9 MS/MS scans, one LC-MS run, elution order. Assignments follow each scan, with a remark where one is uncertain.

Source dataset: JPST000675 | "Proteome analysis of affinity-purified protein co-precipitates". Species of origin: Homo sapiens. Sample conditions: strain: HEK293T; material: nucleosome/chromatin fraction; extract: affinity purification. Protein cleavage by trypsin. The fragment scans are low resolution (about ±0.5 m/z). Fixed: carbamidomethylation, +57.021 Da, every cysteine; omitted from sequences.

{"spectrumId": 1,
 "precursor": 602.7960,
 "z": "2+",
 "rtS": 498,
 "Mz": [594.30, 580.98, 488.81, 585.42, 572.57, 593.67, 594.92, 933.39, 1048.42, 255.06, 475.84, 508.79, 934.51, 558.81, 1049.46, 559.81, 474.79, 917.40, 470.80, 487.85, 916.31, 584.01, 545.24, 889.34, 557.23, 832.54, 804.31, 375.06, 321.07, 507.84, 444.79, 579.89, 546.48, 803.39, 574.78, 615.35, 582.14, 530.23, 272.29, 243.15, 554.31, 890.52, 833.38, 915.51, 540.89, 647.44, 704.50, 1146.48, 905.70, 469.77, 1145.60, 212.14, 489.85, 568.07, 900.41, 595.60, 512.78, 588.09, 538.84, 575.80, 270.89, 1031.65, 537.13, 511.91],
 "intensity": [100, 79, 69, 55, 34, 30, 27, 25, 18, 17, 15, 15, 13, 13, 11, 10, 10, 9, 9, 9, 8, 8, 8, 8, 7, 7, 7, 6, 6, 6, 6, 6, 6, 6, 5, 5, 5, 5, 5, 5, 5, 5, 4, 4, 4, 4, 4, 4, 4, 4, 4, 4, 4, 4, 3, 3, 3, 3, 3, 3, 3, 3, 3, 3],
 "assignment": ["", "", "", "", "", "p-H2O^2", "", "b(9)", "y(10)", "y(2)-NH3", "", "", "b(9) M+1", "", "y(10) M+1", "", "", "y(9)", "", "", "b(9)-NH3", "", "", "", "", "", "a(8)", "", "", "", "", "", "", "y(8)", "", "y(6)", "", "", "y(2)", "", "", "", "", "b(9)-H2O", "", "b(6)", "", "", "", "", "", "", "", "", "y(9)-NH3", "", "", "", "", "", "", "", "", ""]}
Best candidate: RMNSTGGQTPR
Confidence: 99%
Mods: none
Share of listed intensity explained: 21%
Organism: Homo sapiens
Neutral mass: 1203.577 Da
Residues the ladder does not order: S4-T5, G7-T9, P10-R11

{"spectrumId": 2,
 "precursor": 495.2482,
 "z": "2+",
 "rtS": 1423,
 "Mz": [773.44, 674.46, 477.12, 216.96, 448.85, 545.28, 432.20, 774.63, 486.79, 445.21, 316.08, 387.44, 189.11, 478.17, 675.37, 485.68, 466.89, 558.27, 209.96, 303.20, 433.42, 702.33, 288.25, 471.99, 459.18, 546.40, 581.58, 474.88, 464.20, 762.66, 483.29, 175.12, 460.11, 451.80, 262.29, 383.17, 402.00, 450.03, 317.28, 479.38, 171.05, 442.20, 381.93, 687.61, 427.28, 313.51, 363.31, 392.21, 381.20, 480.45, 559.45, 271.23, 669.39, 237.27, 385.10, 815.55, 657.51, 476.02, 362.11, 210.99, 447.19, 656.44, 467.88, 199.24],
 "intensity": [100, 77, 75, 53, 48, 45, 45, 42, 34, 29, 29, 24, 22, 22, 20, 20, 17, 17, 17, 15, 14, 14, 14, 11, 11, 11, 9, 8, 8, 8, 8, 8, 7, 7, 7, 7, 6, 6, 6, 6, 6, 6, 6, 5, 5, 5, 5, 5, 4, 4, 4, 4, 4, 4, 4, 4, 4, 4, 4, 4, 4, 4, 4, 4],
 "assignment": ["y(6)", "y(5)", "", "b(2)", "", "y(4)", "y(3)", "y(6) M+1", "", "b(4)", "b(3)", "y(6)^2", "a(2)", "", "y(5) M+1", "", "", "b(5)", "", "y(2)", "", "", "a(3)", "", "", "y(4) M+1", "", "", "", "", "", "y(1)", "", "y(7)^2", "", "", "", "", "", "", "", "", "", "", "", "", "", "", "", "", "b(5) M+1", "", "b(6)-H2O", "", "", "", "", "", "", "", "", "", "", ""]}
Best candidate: SEVELEQR
Confidence: 99%
Mods: none
Share of listed intensity explained: 55%
Organism: Homo sapiens
Neutral mass: 988.482 Da
Residues the ladder does not order: none

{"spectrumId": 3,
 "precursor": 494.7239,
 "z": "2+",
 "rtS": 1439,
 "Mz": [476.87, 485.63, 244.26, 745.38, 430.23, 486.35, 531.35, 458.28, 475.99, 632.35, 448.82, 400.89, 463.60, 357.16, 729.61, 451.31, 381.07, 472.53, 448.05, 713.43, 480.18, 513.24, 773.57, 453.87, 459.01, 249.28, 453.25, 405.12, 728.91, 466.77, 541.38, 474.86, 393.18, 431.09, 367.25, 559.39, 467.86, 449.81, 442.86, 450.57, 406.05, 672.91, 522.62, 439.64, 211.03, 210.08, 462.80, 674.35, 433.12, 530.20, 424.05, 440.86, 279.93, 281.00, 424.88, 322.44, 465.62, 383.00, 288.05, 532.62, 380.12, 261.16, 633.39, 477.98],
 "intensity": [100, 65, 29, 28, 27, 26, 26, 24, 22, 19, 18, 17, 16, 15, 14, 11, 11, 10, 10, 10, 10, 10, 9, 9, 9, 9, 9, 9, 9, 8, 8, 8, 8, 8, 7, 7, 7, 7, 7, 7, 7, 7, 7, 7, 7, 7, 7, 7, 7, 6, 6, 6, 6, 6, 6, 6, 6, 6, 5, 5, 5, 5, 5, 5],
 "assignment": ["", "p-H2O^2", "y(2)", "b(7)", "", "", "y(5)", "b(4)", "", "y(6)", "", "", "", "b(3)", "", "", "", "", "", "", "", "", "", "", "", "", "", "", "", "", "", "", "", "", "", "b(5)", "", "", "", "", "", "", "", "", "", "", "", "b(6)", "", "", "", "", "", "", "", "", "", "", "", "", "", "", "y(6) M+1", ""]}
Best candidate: (-17.03)-QNMTTDAPK
Confidence: 99%
Mods: cyclisation to pyroglutamate on the N-terminus
Share of listed intensity explained: 28%
Organism: Homo sapiens
Neutral mass: 987.433 Da
Residues the ladder does not order: Q1-M3, P8-K9

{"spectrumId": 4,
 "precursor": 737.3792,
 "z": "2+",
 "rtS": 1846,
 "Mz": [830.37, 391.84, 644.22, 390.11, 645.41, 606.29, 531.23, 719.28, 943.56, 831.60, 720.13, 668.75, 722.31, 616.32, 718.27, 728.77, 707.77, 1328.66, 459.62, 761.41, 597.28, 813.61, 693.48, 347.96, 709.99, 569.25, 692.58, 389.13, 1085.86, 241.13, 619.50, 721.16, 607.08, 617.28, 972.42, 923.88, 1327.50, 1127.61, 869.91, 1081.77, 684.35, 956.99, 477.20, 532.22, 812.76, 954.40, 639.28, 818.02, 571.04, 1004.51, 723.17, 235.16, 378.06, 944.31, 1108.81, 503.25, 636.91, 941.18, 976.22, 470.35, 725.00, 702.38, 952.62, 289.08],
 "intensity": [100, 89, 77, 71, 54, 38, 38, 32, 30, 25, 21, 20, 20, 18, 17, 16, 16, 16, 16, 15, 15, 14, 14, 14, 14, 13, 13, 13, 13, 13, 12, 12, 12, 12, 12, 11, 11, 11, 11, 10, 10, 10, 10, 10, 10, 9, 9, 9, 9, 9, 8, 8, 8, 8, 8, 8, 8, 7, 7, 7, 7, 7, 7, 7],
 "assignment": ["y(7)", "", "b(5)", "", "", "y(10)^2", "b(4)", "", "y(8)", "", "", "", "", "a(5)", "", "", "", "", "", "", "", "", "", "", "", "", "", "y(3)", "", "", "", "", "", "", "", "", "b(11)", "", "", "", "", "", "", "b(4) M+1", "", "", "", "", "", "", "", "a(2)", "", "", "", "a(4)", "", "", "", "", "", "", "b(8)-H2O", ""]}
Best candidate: VYMHLPQTDNKK
Confidence: 99%
Mods: none
Share of listed intensity explained: 30%
Organism: Homo sapiens
Neutral mass: 1472.744 Da
Residues the ladder does not order: V1-Y2, M3-H4, P6-D9, N10-K11

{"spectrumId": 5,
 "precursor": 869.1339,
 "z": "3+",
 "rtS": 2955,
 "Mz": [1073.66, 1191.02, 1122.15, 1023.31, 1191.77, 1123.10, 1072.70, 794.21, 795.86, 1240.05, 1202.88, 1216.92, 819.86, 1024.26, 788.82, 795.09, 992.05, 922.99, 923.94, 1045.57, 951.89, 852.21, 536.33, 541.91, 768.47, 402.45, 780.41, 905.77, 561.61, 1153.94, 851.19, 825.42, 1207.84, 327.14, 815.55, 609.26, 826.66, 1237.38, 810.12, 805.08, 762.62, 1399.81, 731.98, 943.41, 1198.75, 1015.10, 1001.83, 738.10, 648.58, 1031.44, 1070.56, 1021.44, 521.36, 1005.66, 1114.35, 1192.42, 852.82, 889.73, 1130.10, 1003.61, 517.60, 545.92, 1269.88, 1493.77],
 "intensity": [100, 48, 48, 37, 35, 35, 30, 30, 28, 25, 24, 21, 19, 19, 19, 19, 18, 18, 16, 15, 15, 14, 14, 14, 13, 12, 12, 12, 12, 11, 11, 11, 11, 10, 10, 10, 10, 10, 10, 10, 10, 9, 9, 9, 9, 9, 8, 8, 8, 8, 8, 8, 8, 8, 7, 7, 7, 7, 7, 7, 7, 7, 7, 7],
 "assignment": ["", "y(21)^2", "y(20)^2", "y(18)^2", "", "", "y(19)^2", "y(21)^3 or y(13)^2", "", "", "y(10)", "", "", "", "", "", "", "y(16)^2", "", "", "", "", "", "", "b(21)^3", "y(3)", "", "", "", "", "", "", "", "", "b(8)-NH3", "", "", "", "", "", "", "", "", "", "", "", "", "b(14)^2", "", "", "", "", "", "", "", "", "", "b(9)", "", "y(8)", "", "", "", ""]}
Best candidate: KPHVVTVAGENRDAQMLIEDVKR
Confidence: 99%
Mods: none
Share of listed intensity explained: 29%
Organism: Homo sapiens
Neutral mass: 2604.380 Da
Residues the ladder does not order: K1-P2, T6-V7, A8-G9, E10-D13, M16-D20, K22-R23

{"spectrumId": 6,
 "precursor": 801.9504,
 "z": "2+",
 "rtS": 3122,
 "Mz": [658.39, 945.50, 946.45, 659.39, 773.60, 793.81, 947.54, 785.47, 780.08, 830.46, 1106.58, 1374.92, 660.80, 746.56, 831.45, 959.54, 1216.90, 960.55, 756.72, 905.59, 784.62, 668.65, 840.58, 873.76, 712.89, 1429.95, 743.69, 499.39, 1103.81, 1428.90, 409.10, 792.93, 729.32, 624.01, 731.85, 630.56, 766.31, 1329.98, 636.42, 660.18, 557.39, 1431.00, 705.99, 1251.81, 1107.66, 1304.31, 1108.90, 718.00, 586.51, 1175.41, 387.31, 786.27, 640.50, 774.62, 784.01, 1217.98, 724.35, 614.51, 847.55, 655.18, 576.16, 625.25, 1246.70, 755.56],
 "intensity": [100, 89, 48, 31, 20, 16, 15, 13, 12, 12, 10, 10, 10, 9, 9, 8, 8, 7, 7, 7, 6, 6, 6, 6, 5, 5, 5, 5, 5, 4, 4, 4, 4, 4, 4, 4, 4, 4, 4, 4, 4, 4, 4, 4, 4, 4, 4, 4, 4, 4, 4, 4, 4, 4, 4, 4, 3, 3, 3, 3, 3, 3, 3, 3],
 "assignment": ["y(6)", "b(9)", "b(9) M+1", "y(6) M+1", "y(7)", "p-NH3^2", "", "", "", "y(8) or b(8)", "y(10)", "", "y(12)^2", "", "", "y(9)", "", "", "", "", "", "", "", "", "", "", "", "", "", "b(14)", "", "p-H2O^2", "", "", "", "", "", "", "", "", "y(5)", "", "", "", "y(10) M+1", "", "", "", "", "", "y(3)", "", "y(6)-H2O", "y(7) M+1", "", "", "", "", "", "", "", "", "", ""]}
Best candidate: VIAGRFEGDTGLIVR
Confidence: 99%
Mods: none
Share of listed intensity explained: 60%
Organism: Homo sapiens
Neutral mass: 1601.886 Da
Residues the ladder does not order: V1-A3, G4-R5, E7-G8, G11-L12, I13-V14

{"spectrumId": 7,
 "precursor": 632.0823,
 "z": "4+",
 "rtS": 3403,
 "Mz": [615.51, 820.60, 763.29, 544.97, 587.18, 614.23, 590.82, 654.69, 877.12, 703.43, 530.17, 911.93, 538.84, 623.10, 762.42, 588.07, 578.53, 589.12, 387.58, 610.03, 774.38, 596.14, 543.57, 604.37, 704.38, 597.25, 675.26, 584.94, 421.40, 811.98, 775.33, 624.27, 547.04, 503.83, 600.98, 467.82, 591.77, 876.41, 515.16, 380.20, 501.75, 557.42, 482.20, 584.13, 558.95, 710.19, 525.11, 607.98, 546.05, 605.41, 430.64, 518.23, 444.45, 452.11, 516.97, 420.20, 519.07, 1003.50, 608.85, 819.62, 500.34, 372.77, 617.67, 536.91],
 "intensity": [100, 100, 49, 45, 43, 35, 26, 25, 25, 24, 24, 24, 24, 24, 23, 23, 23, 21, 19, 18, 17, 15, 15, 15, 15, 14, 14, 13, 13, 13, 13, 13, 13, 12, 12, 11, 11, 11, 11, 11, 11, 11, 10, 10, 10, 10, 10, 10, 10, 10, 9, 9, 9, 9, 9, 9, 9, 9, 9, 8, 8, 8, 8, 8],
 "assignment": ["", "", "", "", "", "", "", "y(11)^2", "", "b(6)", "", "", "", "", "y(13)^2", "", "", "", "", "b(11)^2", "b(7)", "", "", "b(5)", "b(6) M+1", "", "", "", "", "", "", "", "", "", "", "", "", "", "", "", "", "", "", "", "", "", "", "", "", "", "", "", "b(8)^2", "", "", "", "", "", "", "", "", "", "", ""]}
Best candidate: DNRFAVALDSEQNNIHVKDIVK
Confidence: 90%
Mods: none
Share of listed intensity explained: 12%
Organism: Homo sapiens
Neutral mass: 2524.300 Da
Residues the ladder does not order: D1-A5, S10-E11, Q12-K22

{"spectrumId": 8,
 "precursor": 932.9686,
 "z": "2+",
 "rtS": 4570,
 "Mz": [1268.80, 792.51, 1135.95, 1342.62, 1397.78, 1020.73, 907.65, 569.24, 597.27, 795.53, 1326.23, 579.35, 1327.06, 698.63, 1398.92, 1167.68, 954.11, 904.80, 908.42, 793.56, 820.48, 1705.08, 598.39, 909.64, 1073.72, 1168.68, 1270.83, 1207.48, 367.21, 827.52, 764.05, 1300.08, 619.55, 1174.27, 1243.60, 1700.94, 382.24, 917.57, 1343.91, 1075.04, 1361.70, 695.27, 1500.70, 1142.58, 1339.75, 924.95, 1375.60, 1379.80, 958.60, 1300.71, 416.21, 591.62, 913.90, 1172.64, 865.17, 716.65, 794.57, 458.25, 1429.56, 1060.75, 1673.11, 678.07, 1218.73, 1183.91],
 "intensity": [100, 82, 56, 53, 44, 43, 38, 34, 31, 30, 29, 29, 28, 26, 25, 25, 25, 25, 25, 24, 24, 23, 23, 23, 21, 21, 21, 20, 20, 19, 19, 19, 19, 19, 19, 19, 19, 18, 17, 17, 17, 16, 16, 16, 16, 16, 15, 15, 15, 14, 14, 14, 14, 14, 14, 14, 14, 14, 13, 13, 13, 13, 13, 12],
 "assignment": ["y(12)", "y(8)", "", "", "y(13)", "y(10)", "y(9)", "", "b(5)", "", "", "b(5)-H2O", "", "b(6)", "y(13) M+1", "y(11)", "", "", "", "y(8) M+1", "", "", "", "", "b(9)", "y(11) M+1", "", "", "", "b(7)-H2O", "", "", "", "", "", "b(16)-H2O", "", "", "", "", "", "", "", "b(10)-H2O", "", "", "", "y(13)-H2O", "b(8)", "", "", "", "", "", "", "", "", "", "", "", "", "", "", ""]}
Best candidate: (-17.03)-QDLKETFIDSGVMSAIK
Confidence: 90%
Mods: cyclisation to pyroglutamate on the N-terminus
Share of listed intensity explained: 39%
Organism: Homo sapiens
Neutral mass: 1863.923 Da
Residues the ladder does not order: Q1-K4, S10-K17

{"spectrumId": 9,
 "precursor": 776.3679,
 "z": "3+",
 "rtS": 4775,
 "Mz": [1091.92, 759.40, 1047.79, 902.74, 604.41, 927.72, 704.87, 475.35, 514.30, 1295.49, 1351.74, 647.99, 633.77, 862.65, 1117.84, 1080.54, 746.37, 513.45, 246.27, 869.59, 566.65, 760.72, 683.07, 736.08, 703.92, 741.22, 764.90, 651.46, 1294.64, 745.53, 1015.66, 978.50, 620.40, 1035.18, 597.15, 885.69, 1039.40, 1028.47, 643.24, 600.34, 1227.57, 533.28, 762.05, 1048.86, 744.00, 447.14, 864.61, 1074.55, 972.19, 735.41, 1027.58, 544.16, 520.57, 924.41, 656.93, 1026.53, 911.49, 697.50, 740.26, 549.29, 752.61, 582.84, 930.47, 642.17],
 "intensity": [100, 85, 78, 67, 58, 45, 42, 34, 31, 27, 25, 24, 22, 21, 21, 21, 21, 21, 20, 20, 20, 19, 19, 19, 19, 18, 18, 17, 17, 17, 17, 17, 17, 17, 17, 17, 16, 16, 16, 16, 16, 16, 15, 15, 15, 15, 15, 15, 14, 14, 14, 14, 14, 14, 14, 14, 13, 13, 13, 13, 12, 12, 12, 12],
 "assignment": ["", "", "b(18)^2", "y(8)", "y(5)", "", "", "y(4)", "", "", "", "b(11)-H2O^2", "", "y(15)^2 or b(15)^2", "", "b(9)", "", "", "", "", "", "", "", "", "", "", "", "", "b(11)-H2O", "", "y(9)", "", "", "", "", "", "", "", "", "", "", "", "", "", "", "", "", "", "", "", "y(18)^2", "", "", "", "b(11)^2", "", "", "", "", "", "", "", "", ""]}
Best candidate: CIESNM(+15.99)LTDMTLQGIEQISK
Confidence: 55%
Other candidates: CIESNMLTDM(+15.99)TLQGIEQISK, 30%
These differ only in where the modification sits.
Organism: Homo sapiens
Neutral mass: 2326.082 Da